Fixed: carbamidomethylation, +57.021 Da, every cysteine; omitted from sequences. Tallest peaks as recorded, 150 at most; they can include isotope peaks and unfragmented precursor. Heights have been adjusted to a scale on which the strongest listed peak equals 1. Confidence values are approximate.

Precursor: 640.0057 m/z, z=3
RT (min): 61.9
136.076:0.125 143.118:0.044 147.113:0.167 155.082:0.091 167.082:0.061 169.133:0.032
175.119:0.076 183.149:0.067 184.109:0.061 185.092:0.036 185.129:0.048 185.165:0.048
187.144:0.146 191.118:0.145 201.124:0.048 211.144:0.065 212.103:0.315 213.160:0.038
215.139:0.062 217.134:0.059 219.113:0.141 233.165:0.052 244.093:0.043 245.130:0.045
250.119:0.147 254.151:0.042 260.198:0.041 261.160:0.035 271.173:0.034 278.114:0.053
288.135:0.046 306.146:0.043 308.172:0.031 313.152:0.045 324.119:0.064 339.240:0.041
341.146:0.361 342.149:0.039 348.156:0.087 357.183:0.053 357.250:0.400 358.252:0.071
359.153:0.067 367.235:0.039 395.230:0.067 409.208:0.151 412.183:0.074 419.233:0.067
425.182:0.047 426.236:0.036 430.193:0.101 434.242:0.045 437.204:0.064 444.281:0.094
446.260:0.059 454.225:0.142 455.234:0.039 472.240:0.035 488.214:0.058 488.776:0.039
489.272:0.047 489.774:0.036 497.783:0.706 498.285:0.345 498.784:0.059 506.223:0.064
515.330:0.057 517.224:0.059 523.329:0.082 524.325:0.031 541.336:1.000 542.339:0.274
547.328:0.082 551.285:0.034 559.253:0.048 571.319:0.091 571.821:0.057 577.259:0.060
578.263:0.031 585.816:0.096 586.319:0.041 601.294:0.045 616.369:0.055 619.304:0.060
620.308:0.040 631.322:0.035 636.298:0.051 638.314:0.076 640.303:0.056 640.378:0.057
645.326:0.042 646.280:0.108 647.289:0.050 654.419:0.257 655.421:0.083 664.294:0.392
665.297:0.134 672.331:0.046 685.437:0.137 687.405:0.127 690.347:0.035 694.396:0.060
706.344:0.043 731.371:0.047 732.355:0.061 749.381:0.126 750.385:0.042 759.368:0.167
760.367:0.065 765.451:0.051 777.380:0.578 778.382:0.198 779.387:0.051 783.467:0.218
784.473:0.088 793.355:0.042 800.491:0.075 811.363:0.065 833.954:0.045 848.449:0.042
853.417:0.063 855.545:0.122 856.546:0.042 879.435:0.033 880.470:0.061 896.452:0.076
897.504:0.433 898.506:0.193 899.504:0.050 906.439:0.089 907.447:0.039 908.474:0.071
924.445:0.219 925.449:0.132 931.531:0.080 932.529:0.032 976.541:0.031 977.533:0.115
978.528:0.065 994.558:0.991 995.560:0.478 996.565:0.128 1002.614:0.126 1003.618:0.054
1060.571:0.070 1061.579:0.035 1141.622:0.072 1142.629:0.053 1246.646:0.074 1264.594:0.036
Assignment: DDKASFIFPNELPSPLK [0.99]
PTMs: none | Molecular formula: C89H136N20O27 | Calculated mass: 1916.9884 Da | Error: +3.6 ppm | Bonds covered: 14 of 16 | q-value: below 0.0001 | Protein: Pyocin immunity protein (GPY51_13225, A0A6L9JNY3)
Annotated peaks:
147.113 → y1
167.082 → internal PS-H2O
183.149 → internal LP-CO
184.109 → internal PN-CO
185.092 → internal PS
211.144 → internal LP
212.103 → internal PN
217.134 → internal FP-CO
233.165 → internal FI-CO
244.093 → internal NE
245.130 → internal FP
260.198 → y2
261.160 → internal FI
271.173 → y5++
288.135 → internal ASF-H2O
306.146 → internal ASF
339.240 → y3-H2O
341.146 → b3-H2O
342.149 → b3-H2O M+1
357.183 → internal NEL
357.250 → y3
358.252 → y3 M+1
359.153 → b3
395.230 → internal LPSP
412.183 → b4-H2O
419.233 → internal ASFI
430.193 → b4
434.242 → internal KASF
444.281 → y4
454.225 → internal PNEL
455.234 → internal PNEL M+1
488.214 → internal FPNE
488.776 → y9-H2O++
489.272 → y9-NH3++
489.774 → y9-NH3++ M+1
497.783 → y9++
498.285 → y9++ M+1
498.784 → y9++ M+2
517.224 → b5
523.329 → y5-H2O
524.325 → y5-H2O M+1
541.336 → y5
542.339 → y5 M+1
551.285 → internal PNELP
571.319 → y10++
571.821 → y10++ M+1
636.298 → a6
638.314 → internal PNELPS
646.280 → b6-H2O
647.289 → b6-H2O M+1
654.419 → y6
655.421 → y6 M+1
664.294 → b6
665.297 → b6 M+1
749.381 → a7
750.385 → a7 M+1
759.368 → b7-H2O
760.367 → b7-H2O M+1
765.451 → y7-H2O
777.380 → b7
778.382 → b7 M+1
779.387 → b7 M+2
783.467 → y7
784.473 → y7 M+1
880.470 → y8-NH3
896.452 → a8
897.504 → y8
898.506 → y8 M+1
899.504 → y8 M+2
906.439 → b8-H2O
907.447 → b8-H2O M+1
924.445 → b8
925.449 → b8 M+1
976.541 → y9-H2O
977.533 → y9-NH3
978.528 → y9-NH3 M+1
994.558 → y9
995.560 → y9 M+1
996.565 → y9 M+2
1141.622 → y10
1142.629 → y10 M+1
1264.594 → b11

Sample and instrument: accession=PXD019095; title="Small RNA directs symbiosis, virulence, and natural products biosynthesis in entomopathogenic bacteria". Material from Photorhabdus laumondii was analysed. Protein digestion was performed with trypsin. MS used: Q Exactive.